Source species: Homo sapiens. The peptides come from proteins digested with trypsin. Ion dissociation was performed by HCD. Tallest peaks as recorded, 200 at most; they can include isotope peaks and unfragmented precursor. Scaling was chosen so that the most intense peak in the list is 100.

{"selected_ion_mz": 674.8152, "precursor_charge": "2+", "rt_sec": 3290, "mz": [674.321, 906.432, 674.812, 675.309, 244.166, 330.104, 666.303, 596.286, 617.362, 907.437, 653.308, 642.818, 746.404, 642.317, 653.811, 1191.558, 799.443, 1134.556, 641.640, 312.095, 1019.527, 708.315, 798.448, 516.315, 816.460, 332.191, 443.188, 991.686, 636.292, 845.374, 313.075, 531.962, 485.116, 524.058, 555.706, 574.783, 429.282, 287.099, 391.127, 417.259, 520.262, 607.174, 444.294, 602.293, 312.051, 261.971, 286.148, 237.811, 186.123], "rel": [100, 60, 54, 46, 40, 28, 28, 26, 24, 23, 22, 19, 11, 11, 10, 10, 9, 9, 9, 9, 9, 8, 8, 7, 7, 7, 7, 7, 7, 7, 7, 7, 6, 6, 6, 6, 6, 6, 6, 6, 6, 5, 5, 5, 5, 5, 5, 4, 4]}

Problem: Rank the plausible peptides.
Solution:
#1 [Carbamyl]-NGDIC[Carbamidomethyl]ETSGKPK	almost certain, 99%

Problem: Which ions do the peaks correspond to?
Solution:
internal GK 186.123
y2 244.166
b3-H2O 312.095
b3-NH3 313.075
b3 330.104
internal C[Carbamidomethyl]ET 391.127
y4 429.282
b4 443.188
y5 516.315
y11++ 596.286
y6 617.362
prec-NH3++ 666.303
prec++ 674.812
prec++ isotope 675.309
y7 746.404
y8 906.432
y8 isotope 907.437
y9 1019.527
y10 1134.556
y11 1191.558